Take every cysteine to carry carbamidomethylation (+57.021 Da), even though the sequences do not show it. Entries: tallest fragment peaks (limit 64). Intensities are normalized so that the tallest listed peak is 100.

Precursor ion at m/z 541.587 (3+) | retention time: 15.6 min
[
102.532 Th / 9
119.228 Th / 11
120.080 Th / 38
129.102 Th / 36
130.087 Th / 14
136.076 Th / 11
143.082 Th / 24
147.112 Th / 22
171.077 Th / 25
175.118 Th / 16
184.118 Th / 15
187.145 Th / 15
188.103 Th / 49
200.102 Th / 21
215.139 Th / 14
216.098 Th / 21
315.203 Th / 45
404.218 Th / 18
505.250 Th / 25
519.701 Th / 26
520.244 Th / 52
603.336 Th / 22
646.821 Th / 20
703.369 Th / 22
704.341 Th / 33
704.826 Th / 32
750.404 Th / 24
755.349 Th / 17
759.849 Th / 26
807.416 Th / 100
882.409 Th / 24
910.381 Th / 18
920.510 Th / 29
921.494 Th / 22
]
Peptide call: NTDDEQLGFCKPAK
Assignment confidence: high
Next best: -
Calculated mass: 1621.7406 Da
Explained intensity: 53%
Bonds covered: 8 of 13
Residues whose order the peaks leave open: N1-T2, D4-Q6, C10-K11, P12-A13
Peak identities: y7 = 807.416, a2 = 188.103, y3 = 315.203, immonium F = 120.080, y1-H2O = 129.102, y12++ = 704.341, y8 = 920.510, y6 = 750.404, y5 = 603.336, y1 = 147.112, b2 = 216.098, y11++ = 646.821, y7++ = 404.218, y1-NH3 = 130.087

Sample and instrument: This sample is of Xenopus laevis origin. Experimental condition: material: egg extract replicating chromatin; fraction: band 04. Digestion was done with trypsin. Note that the instrument was Orbitrap Fusion Lumos.